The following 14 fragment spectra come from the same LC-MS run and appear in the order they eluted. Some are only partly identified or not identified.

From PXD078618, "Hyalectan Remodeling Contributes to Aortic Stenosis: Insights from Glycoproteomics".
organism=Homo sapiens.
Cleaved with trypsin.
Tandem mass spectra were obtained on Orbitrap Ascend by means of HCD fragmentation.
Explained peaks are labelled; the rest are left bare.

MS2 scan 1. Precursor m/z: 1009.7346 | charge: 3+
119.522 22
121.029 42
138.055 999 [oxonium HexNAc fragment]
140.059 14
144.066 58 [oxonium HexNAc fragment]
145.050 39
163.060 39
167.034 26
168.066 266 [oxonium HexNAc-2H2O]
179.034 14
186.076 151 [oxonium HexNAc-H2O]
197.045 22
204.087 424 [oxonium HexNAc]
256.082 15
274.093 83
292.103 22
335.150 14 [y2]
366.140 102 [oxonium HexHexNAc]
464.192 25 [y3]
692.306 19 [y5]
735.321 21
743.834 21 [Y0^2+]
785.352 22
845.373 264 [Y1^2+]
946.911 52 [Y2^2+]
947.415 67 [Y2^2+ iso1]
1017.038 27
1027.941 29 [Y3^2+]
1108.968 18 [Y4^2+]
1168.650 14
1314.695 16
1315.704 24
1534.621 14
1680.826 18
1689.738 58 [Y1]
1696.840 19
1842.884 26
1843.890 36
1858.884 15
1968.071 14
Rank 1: [TMTpro]-NC[Carbamidomethyl]TDIDEC[Carbamidomethyl]R plus an N-glycan near 1541 Da; its composition is open 90%

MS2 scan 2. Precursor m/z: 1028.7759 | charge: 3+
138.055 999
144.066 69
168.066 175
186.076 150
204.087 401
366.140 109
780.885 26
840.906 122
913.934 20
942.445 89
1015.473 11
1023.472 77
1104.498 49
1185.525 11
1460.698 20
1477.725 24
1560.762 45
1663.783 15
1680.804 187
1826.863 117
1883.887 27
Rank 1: no reliable match

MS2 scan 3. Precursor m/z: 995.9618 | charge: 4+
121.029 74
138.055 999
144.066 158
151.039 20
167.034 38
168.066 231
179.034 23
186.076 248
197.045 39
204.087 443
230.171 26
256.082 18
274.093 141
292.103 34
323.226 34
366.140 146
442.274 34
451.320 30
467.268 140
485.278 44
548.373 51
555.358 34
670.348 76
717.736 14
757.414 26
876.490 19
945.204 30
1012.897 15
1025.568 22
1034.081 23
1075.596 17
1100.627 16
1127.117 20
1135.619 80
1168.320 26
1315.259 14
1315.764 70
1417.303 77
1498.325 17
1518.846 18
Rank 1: unknown

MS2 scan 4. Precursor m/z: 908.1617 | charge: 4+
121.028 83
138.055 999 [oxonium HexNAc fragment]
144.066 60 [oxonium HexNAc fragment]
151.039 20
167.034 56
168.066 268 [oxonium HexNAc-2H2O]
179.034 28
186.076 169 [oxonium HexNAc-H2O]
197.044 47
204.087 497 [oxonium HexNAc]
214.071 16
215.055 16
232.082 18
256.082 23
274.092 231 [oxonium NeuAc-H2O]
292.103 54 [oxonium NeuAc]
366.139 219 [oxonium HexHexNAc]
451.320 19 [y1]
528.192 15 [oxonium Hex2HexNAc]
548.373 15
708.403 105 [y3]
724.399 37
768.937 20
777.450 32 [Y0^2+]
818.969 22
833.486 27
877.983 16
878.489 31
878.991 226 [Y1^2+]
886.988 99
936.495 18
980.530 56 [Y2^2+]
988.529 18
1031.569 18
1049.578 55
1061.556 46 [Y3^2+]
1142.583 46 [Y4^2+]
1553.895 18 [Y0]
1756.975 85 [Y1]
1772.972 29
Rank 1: [TMTpro]-GGNVTLPC[Carbamidomethyl]K[TMTpro], glycosylated (about 2076 Da of glycan, composition uncertain) 90%

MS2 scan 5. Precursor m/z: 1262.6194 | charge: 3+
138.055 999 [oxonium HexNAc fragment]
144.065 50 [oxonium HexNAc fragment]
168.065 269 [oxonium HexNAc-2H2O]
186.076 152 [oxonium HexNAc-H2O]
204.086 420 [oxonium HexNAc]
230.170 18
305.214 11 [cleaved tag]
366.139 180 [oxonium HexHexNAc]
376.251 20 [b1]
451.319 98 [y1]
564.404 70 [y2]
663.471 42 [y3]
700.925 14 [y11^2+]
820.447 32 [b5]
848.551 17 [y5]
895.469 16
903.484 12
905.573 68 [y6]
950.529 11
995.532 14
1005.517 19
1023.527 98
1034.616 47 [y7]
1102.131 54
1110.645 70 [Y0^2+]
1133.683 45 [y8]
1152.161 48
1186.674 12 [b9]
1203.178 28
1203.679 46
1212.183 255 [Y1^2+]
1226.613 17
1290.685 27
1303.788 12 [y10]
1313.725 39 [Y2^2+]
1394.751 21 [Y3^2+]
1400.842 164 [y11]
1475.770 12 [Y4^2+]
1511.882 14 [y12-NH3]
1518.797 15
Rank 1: [TMTpro]-ANTTQPGIVEGGQVLK[TMTpro] plus an N-glycan near 1566 Da; its composition is open 90%

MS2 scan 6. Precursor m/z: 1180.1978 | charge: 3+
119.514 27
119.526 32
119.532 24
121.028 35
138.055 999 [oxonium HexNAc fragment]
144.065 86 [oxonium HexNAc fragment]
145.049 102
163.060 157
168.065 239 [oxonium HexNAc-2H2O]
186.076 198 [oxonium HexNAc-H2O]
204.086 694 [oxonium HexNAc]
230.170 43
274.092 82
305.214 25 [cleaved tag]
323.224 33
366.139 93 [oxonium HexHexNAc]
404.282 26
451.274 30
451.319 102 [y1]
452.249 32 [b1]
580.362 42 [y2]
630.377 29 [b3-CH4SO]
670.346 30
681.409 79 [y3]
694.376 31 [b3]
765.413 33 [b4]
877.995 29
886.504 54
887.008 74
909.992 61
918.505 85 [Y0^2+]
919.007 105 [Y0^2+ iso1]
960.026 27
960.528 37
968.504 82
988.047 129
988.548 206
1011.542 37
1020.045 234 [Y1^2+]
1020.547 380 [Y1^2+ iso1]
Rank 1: [TMTpro]-M[Oxidation]LEAYNLTEK[TMTpro], glycosylated (about 1703 Da of glycan, composition uncertain) 90%

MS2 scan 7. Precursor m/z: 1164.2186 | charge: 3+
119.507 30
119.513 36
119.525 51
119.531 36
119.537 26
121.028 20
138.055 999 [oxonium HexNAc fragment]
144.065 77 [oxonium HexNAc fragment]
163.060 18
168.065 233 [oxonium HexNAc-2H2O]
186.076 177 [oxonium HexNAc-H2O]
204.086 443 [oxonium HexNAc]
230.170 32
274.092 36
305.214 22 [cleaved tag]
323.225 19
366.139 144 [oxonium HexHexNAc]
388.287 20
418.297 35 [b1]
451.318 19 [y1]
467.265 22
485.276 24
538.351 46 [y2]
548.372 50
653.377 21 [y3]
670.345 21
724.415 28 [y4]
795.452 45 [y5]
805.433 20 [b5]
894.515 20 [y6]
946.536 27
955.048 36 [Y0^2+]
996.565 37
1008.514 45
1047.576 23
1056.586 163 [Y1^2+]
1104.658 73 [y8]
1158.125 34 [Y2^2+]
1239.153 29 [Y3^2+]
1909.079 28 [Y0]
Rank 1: [TMTpro]-LNGTDPIVAADSK[TMTpro], glycosylated (about 1582 Da of glycan, composition uncertain) 90%

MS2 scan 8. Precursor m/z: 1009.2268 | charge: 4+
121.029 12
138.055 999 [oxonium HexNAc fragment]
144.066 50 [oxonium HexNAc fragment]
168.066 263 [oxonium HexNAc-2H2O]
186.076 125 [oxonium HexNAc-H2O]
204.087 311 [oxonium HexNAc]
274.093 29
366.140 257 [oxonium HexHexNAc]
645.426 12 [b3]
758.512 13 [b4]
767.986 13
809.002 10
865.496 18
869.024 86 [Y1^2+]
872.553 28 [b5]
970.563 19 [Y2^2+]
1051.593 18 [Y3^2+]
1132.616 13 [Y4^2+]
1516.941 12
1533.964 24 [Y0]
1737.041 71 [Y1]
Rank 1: [TMTpro]-LLNINPNK[TMTpro], glycosylated (about 2499 Da of glycan, composition uncertain), taking the precursor as the M+1 isotope peak 90%

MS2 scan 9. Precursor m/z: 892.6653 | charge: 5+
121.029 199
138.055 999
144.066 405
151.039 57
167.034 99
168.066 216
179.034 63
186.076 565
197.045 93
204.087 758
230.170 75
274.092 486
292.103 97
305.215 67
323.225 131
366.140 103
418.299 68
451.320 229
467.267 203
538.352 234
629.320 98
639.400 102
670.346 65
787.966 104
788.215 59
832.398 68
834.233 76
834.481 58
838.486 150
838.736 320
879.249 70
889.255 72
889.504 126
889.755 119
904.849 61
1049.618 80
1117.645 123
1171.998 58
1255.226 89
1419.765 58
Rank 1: unknown

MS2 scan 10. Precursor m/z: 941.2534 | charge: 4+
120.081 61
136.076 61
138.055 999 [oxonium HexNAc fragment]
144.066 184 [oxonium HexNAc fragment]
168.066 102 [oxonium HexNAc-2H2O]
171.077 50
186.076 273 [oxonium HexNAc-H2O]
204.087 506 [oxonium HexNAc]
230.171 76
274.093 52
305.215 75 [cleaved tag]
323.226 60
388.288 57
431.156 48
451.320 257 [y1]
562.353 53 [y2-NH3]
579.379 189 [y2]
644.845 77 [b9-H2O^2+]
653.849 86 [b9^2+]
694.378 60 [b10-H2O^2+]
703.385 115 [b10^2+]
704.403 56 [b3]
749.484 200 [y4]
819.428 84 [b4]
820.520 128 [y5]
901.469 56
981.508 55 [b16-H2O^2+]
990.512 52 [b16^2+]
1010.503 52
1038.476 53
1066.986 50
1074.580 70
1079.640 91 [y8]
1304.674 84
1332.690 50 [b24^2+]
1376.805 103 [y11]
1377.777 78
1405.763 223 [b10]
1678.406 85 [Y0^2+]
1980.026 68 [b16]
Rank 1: [TMTpro]-RQDDLISSSVPSTTSTPTVTSAAGLQK[TMTpro] and O-linked sugar of composition HexNAc2 (+406.159 Da), position not fixed by the fragments 90%

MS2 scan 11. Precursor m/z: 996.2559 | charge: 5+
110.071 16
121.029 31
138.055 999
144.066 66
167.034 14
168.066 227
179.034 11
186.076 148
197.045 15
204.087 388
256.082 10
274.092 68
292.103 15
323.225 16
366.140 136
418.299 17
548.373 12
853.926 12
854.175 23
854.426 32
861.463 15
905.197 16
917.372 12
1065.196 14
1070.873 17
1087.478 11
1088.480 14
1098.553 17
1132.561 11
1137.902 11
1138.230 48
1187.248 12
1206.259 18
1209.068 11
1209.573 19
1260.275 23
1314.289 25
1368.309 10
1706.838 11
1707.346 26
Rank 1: unknown

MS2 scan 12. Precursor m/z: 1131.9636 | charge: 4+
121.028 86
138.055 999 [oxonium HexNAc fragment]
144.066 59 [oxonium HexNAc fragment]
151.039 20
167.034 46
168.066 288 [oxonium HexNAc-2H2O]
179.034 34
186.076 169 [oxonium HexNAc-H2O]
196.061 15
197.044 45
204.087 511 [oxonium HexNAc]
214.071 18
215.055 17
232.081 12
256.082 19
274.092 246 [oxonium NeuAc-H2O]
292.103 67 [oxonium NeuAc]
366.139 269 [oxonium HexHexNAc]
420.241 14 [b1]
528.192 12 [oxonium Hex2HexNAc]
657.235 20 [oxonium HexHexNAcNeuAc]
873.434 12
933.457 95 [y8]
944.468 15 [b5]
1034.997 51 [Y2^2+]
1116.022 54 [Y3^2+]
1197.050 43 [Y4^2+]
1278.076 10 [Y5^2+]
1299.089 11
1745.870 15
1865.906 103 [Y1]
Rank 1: [TMTpro]-DFYVDEN[Glycan:HexNAc5Hex6NeuAc3]TTVR via the M+1 peak 90%

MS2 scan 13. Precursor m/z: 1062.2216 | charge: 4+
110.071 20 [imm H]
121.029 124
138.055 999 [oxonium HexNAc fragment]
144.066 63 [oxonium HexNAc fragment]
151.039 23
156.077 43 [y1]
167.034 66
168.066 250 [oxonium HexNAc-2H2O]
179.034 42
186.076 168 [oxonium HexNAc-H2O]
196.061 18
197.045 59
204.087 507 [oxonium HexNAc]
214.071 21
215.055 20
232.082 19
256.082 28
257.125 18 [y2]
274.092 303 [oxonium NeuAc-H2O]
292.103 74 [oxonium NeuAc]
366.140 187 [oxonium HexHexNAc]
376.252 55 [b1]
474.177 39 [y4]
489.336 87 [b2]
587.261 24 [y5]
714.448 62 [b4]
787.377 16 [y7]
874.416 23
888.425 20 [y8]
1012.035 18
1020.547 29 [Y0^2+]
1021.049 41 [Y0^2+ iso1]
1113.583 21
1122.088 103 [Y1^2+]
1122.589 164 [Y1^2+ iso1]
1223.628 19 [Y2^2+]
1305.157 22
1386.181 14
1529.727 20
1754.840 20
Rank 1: [TMTpro]-ALPQPQN[Glycan:HexNAc4Hex5NeuAc2]VTSLLGC[Carbamidomethyl]TH via the M+1 peak 90%

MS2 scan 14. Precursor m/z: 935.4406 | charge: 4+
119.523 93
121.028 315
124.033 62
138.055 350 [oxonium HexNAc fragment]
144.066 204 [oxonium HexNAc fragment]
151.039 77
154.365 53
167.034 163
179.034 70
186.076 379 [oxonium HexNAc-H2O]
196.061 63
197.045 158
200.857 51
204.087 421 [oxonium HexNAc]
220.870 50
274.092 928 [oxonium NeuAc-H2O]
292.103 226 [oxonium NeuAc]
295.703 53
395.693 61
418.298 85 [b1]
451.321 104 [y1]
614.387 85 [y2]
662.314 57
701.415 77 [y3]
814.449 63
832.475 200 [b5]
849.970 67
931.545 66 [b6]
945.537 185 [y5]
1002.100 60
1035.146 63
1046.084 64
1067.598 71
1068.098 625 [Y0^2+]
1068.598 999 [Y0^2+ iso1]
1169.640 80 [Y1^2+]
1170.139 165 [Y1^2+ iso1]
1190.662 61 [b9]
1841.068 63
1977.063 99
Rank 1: [TMTpro]-LGLEDVGTTPFSYK[TMTpro] plus O-linked sugar of composition HexNAc2Hex2NeuAc3 (+1603.551 Da), site not determined 90%